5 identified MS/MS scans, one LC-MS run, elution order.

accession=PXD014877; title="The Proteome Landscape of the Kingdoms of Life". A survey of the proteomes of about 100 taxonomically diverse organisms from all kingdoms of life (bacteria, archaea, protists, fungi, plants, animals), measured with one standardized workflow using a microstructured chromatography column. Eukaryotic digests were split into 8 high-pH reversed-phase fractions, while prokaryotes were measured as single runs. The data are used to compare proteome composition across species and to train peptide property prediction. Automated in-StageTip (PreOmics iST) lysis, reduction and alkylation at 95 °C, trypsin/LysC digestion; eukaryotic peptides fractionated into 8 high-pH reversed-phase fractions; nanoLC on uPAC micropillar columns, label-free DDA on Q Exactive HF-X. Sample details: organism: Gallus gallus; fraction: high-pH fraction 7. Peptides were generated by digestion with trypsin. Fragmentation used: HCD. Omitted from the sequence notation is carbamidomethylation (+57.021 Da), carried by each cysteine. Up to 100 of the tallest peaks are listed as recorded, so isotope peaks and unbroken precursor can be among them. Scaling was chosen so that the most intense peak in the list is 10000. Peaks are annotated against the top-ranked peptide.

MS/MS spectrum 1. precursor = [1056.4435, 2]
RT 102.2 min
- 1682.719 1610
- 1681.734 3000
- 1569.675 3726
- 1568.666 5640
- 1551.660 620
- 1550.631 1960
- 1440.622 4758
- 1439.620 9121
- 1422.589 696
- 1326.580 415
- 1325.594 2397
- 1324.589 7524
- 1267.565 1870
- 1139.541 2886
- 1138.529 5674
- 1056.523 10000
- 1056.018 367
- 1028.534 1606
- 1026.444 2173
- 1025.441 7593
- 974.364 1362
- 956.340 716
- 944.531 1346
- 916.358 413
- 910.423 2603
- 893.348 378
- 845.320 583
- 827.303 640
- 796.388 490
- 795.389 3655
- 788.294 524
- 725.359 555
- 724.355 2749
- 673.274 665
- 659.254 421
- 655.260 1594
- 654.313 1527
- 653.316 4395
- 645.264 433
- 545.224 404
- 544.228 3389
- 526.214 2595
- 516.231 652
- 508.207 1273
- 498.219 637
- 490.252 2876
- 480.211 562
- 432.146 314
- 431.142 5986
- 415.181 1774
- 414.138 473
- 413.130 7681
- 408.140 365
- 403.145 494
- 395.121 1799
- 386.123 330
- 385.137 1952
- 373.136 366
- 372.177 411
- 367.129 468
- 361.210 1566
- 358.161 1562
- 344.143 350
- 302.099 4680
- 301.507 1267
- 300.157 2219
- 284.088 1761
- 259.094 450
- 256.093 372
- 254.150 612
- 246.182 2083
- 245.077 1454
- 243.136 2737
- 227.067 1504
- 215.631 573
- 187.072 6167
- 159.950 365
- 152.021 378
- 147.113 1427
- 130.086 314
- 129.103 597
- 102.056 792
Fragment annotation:
ion	m/z
a1	102.06
y1-H2O	129.10
y1-NH3	130.09
y1	147.11
internal-GE	187.07
b2-H2O	227.07
internal-EL	243.14
b2	245.08
y2	246.18
b3-H2O	284.09
internal-GEL	300.16
b3	302.10
internal-IDD	344.14
internal-LED	358.16
y3	361.21
internal-ELE	372.18
internal-DDAA	373.14
a4	403.15
internal-YED	408.14
b4-H2O	413.13
internal-DGEL	415.18
b4	431.14
b4 isotope	432.15
y4	490.25
a5	516.23
b5-H2O	526.21
b5	544.23
y5	653.32
y5 isotope	654.31
b6-H2O	655.26
b6	673.27
y6	724.36
y6 isotope	725.36
b7	788.29
y7	795.39
y7 isotope	796.39
b8-H2O	827.30
b8	845.32
y8	910.42
b9-H2O	956.34
b9	974.36
y9	1025.44
y9 isotope	1026.44
y10	1138.53
y10 isotope	1139.54
y11	1267.57
y12	1324.59
y12 isotope	1325.59
y13-NH3	1422.59
y13	1439.62
y13 isotope	1440.62
y14-H2O	1550.63
y14-NH3	1551.66
y14	1568.67
y14 isotope	1569.68
y15	1681.73
ID: EDGELEDGEIDDAAYEDVK, 99%

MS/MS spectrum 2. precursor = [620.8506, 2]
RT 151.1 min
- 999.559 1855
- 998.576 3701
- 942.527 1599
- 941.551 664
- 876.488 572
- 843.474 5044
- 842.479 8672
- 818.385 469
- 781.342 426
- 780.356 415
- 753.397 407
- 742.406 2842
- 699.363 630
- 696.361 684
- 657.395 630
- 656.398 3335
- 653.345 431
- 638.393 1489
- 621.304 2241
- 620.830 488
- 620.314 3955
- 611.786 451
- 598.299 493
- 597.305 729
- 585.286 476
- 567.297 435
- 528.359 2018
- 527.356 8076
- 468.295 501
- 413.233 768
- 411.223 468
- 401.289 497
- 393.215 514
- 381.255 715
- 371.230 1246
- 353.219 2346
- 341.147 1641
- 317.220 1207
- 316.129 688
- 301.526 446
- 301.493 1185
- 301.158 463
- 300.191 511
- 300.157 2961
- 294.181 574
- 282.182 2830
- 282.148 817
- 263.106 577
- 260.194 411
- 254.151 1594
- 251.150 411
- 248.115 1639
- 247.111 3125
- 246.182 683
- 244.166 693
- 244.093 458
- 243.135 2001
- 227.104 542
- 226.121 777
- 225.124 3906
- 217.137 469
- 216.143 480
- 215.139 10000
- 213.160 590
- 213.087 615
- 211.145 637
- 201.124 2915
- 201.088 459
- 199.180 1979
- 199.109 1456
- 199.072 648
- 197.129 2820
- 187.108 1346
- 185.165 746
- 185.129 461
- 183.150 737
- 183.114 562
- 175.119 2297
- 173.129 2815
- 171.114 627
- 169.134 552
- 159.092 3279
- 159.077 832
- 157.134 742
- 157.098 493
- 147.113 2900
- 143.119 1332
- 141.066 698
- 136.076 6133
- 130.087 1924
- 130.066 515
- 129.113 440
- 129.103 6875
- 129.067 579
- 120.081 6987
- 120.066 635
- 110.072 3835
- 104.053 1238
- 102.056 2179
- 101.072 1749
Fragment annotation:
ion	m/z
a1	102.06
y1-H2O	129.10
y1-NH3	130.09
y1	147.11
imm(W)	159.09
a2	215.14
a2 isotope	216.14
b2-H2O	225.12
b2	243.14
y2	246.18
b3-H2O	282.15
internal-PLA	282.18
b3	300.16
y3-NH3	300.19
b3 isotope	301.16
y3	317.22
internal-EPLA	411.22
y7-NH3++	413.23
y5	527.36
y5 isotope	528.36
b5-H2O	567.30
y6-H2O	638.39
y6	656.40
y7	842.48
y8	941.55
y9	998.58
ID: ELGVWEPLAVK, 99%

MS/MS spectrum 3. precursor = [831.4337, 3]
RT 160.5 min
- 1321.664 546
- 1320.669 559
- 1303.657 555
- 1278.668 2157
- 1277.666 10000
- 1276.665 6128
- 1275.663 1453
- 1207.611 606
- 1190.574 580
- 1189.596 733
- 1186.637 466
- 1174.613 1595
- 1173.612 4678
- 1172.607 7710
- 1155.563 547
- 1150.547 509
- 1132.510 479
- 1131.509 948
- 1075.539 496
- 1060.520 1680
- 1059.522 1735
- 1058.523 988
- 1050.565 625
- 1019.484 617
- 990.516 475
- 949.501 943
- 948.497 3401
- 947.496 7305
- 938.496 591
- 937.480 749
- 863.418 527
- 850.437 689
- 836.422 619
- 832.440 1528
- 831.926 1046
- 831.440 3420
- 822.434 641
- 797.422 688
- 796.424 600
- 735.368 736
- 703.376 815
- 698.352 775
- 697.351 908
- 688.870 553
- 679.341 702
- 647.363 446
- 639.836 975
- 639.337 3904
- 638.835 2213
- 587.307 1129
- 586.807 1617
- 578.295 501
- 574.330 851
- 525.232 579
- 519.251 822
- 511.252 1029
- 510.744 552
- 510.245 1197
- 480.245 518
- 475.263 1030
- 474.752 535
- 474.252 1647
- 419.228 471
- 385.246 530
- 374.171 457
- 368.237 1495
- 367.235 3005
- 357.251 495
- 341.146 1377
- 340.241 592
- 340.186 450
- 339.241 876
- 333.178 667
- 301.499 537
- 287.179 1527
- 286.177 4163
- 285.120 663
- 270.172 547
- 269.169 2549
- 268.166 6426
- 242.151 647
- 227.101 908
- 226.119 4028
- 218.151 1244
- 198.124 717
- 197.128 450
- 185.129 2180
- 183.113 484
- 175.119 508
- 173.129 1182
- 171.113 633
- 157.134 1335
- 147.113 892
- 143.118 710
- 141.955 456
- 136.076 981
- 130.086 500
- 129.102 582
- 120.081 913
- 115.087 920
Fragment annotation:
ion	m/z
imm(F)	120.08
a2	143.12
b2	171.11
y1	175.12
b3	268.17
b3 isotope	269.17
b3 2nd isotope	270.17
internal-PNE	341.15
internal-PFE	374.17
y8++	474.25
y8++ isotope	474.75
y4	475.26
internal-PNEPS	525.23
y5	574.33
y10-NH3++	578.30
y10++	586.81
y10++ isotope	587.31
internal-PQPFEV	698.35
y6	703.38
y13-NH3++	735.37
y7	850.44
y8	947.50
y8 isotope	948.50
y8 2nd isotope	949.50
y9-NH3	1058.52
y10	1172.61
y10 isotope	1173.61
y10 2nd isotope	1174.61
b12-H2O	1189.60
b12-NH3	1190.57
b12	1207.61
b13-NH3	1303.66
b13	1320.67
b13 isotope	1321.66
ID: VAPNEPSPITNSLPQPFEVSVNR, 99%
Probable second peptide in the scan: ALTVPELTQQVFDAK/2 at m/z 830.45, with y1 147.11, b2 185.13, y2 218.15, b3 286.18, y3 333.18, b4 385.25, y4 480.25, y11 1275.66

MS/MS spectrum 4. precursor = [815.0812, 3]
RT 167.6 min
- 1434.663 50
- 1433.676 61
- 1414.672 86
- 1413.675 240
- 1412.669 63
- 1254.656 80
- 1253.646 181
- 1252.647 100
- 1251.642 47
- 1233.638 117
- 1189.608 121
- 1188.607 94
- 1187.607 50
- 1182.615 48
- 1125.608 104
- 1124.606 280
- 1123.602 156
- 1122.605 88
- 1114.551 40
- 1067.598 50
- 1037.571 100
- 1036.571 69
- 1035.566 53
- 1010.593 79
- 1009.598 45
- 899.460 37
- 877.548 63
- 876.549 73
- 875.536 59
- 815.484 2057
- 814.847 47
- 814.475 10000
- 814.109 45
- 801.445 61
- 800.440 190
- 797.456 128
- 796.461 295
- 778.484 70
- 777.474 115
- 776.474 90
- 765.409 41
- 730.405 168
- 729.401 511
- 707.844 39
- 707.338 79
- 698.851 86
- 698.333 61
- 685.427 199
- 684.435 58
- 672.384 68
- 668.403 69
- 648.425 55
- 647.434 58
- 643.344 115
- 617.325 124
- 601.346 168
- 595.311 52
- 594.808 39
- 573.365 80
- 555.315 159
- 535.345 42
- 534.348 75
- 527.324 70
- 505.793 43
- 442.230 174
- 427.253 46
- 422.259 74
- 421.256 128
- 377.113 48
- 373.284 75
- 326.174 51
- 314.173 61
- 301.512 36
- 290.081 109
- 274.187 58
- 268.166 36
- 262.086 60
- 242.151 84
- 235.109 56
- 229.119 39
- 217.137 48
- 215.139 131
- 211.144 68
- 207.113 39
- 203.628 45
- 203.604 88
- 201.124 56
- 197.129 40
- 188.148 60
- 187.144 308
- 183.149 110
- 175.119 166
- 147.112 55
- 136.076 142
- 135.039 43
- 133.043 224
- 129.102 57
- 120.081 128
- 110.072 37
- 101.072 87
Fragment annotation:
ion	m/z
imm(Q)	101.07
imm(F)	120.08
y1	175.12
internal-LAG	242.15
internal-GPL	268.17
y12++	505.79
y7	601.35
b6	643.34
y8	672.38
y9	729.40
y9 isotope	730.41
y10	800.44
y10 isotope	801.45
b10	899.46
y12	1010.59
y13	1067.60
b12	1114.55
y14	1182.62
b15	1433.68
ID: FEGPLVGAGASQFDGPLAGAGGAGALR, 99%

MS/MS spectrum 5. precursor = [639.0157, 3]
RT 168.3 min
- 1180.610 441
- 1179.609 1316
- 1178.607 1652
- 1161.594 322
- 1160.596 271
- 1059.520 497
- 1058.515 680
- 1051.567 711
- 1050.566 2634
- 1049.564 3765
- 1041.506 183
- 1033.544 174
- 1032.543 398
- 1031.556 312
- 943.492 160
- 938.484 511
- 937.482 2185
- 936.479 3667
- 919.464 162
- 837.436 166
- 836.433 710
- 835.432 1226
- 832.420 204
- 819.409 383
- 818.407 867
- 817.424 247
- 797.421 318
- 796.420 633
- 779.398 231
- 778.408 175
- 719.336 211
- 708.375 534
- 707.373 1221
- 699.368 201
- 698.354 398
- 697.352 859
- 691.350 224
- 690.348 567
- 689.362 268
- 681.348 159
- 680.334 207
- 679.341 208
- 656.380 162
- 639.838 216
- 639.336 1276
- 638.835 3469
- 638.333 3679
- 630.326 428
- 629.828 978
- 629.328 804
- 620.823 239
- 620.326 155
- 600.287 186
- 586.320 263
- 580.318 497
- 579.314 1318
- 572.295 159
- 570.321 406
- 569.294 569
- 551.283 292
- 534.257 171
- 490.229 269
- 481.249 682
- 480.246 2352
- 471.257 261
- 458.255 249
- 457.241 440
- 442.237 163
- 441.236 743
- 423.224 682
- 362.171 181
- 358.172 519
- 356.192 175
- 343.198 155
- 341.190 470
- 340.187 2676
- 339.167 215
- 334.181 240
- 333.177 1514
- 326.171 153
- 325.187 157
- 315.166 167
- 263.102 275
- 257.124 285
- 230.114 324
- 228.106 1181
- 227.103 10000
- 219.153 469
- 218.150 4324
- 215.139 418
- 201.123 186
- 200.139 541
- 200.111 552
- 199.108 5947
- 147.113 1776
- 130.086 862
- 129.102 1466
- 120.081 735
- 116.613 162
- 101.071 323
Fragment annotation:
ion	m/z
imm(Q)	101.07
imm(F)	120.08
y1-H2O	129.10
y1-NH3	130.09
y1	147.11
b2	201.12
b5	572.30
b7-NH3	796.42
b7-NH3 isotope	797.42
b9	1031.56
ID: LSEELIQAFNNEGPIIK, 90%